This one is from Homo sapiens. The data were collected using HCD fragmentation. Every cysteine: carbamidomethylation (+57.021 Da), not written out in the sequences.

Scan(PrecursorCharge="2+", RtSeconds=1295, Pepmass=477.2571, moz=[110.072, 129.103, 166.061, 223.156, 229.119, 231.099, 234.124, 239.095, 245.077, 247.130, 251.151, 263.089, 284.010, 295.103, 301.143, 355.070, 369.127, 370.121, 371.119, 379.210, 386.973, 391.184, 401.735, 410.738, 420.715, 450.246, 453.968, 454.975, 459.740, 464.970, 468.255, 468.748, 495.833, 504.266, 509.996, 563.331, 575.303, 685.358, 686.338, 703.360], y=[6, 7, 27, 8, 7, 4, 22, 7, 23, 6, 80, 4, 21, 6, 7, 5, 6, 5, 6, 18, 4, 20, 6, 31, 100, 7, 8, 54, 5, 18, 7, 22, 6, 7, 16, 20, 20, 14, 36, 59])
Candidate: IHQALKED
Estimated probability: 99%
Modified residues: none
Molecular formula: C41H68N12O14
Monoisotopic mass: 952.4978 Da
Backbone bonds with an ion: 7 of 7
Species: Homo sapiens
Neutral mass: 952.500 Da
Peak labels: 110.072 [Imm-H]; 223.156 [a(2)]; 245.077 [y(2)-H2O]; 251.151 [b(2)]; 263.089 [y(2)]; 379.210 [b(3)]; 391.184 [y(3)]; 401.735 [b(7)-H2O²⁺]; 410.738 [b(7)²⁺]; 420.715 [y(7)²⁺]; 450.246 [b(4)]; 468.255 [precursor-H2O²⁺]; 468.748 [precursor-NH3²⁺]; 504.266 [y(4)]; 563.331 [b(5)]; 575.303 [y(5)]; 685.358 [y(6)-H2O]; 686.338 [y(6)-NH3]; 703.360 [y(6)]